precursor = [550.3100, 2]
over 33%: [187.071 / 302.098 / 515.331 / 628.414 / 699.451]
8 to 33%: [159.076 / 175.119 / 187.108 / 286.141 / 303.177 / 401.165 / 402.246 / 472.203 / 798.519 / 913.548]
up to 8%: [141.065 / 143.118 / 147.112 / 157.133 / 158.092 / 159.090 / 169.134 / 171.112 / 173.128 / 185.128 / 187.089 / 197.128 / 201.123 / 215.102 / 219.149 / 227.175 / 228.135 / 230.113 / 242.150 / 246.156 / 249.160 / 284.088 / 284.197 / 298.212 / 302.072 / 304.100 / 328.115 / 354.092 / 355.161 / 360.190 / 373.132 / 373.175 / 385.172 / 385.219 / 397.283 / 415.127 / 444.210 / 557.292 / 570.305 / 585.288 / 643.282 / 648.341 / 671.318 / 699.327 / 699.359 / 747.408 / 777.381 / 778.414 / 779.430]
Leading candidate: DADVALLVGAR
Reliability: good
Close rivals: LQDDLGLVAR (speculative)
The evidence is split between these peptides.
Elemental formula: C47H82N14O16 | Calculated mass: 1098.6033 Da | Precursor error: +1.9 ppm | Share of listed intensity explained: 87% | Bonds covered: 9 of 10 | Observed mass: 1098.605 Da | Order not shown by the fragments: D1-A2
Peak labels under the best match: 699.451 -> y7, 302.098 -> b3, 628.414 -> y6, 187.071 -> b2, 515.331 -> y5, 159.076 -> a2, 402.246 -> y4, 913.548 -> y9, 798.519 -> y8, 303.177 -> y3, 187.108 -> int(DV-CO), 472.203 -> b5, 401.165 -> b4, 175.119 -> y1, 286.141 -> int(ADV), 215.102 -> int(DV), 284.088 -> b3-H2O, 298.212 -> int(ALL), 385.219 -> y4-NH3, 158.092 -> y1-NH3, 585.288 -> b6, 185.128 -> int(AL), 171.112 -> int(VA), 143.118 -> int(VA-CO), 397.283 -> int(VALL), 227.175 -> int(LL), 157.133 -> int(AL-CO), 246.156 -> y2, 444.210 -> a5, 284.197 -> int(VAL), 228.135 -> int(VGA), 557.292 -> a6, 779.430 -> b8-H2O

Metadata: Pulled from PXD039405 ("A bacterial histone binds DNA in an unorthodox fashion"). Protease: trypsin. Fragmentation was carried out by HCD.